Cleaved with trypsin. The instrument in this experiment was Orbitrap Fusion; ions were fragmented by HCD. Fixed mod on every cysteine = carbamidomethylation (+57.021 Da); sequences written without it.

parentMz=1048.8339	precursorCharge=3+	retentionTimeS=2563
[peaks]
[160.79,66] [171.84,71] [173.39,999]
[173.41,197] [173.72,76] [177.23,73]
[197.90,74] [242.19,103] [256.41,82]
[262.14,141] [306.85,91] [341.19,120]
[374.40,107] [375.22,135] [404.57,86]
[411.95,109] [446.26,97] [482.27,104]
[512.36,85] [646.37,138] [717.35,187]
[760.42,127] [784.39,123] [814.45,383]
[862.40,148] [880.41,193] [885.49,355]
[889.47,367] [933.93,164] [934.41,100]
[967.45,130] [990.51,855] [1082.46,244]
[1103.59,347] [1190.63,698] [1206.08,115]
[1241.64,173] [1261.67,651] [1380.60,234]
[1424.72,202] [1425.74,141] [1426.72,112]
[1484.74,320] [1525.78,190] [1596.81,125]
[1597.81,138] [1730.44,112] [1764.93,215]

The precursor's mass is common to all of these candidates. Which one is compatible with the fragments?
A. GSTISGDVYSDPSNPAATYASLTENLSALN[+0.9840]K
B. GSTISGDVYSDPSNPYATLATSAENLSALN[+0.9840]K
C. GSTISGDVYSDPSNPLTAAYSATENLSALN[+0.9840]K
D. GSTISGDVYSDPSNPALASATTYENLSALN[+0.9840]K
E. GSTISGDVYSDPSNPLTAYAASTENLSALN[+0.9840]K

Answer: A
Count the b and y ions that match: 19 for A, 12 for B, 13 for C, 13 for D and 13 for E.

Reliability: 0.99
Identified fragments: {"y(2)+": 262.14, "b(4)-H2O+": 341.19, "y(3)+": 375.22, "y(4)+": 446.26, "y(6)+": 646.37, "b(8)+": 717.35, "y(7)+": 760.42, "b(9)-H2O+": 862.40, "b(9)+": 880.41, "y(8)+": 889.47, "b(10)+": 967.45, "y(9)+": 990.51, "b(11)+": 1082.46, "y(10)+": 1103.59, "y(11)+": 1190.63, "y(23)-NH3++": 1206.08, "y(12)+": 1261.67, "b(14)+": 1380.60, "y(13)+": 1424.72, "y(14)+": 1525.78, "y(15)+": 1596.81, "y(15)+ isotope": 1597.81, "y(17)+": 1764.93}